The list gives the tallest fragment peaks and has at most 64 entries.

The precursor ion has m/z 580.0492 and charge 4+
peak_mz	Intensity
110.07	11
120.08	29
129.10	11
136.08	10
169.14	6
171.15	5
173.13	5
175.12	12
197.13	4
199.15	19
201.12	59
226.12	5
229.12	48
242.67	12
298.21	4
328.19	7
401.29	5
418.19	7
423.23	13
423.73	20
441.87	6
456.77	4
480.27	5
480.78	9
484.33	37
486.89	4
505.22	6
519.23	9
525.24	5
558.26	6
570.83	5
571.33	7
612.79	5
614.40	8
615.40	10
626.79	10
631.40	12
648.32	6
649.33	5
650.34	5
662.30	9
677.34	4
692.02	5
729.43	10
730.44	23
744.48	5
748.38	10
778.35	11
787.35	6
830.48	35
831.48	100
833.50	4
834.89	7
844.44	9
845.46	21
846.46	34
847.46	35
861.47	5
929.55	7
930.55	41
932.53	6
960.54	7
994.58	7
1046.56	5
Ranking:
- DKAGIRDDEDHAYSLFPVLR	90%
Modifications: none
Monoisotopic mass: 2316.1499 Da
Explained intensity: 26%
Source protein: ABC transporter ATP-binding protein (C3Y92_10780, A0A4P6I1L5)
Position in protein: 106-125
Residues whose order the peaks leave open: D1-K2, A3-G4, I5-D10, Y13-S14, P17-V18
Fragment assignments:
- y1, 175.12
- y4, 484.33
- y4 2+, 242.67
- y5, 631.40
- y6, 744.48
- y8, 994.58
- y16 3+, 649.33
- y18 3+, 692.02
- b10 2+, 558.26
- b11 2+, 626.79
- b11 3+, 418.19
- b12 2+, 662.30
- b12 3+, 441.87
- b14 2+, 787.35
- b14 3+, 525.24
- b18 3+, 677.34
- y11-H2O 2+, 650.34
- b2-H2O, 226.12
- b14-H2O 2+, 778.35
- b15-H2O 2+, 834.89
- immonium H, 110.07
- immonium F, 120.08
- immonium Y, 136.08
Likely also present: DLVTDNVILR, charge 2, m/z 579.33; its peaks: b2 229.12, b3 328.19, y3 401.29, y5 614.40, y6 729.43, y7 830.48, y8 929.55

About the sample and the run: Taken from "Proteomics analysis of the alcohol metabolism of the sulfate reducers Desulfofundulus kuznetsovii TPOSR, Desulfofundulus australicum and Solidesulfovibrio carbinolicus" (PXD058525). Experimental condition: material: cells; genotype: wild type; treatment: electron donor: ethanol; dose: 20 mM; medium: sulfate basal medium with cobalt and vitamin B12; time: mid-exponential phase. Enzyme: trypsin. How were the spectra acquired? On Orbitrap Exploris 480, using HCD.